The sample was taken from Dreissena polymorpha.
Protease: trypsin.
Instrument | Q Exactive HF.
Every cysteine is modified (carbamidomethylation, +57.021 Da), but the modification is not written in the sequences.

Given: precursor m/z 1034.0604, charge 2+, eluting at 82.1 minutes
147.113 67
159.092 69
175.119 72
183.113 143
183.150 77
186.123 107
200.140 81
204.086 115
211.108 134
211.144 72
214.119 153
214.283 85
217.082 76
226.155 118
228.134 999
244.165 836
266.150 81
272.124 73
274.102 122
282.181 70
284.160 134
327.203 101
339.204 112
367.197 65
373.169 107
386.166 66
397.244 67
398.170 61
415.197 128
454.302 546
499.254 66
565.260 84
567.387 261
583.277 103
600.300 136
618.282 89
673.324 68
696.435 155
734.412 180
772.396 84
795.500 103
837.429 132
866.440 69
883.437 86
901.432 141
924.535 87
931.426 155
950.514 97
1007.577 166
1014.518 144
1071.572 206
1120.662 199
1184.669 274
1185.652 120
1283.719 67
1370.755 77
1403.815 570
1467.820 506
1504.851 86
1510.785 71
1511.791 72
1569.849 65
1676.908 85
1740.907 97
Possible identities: unassigned
Neutral mass: 2066.106 Da